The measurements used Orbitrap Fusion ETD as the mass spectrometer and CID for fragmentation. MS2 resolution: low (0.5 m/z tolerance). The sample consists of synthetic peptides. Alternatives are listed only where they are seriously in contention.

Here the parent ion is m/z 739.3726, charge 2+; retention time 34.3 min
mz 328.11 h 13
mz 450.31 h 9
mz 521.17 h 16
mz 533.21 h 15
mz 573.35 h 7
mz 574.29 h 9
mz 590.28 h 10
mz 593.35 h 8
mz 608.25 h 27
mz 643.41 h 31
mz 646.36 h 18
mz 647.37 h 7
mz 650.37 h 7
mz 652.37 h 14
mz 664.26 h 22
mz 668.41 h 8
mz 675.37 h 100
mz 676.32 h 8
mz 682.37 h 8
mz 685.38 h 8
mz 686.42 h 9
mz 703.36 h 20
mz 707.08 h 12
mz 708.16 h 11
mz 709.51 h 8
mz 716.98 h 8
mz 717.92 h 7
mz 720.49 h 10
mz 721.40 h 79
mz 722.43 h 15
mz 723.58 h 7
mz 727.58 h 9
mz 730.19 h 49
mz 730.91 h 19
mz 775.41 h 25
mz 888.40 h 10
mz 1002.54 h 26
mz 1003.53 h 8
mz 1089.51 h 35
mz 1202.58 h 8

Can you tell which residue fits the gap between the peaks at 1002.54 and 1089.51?
Measured gap 86.97 versus residue mass 87.03: a match to serine (S).

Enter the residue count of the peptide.
It has 14 residues.

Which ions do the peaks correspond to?
533.21 = y(5), 573.35 = b(6)-17, 590.28 = b(6), 643.41 = y(12)-18^2, 646.36 = y(6), 647.37 = y(6) 13C, 652.37 = y(12)^2, 675.37 = a(7), 685.38 = b(7)-18, 686.42 = b(7)-17, 703.36 = b(7), 730.19 = precursor-18^2, 775.41 = y(7), 888.40 = y(8), 1002.54 = y(9), 1003.53 = y(9) 13C, 1089.51 = y(10)

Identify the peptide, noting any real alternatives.
SSTLSNLELDAAEK - secure

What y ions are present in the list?
y5, y6, y7, y8, y9, y10 and y12.

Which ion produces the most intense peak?
Ion a(7) is the peak at m/z 675.37: the first 7 residues (SSTLSNL), charge 1+, minus CO.

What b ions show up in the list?
b6 and b7.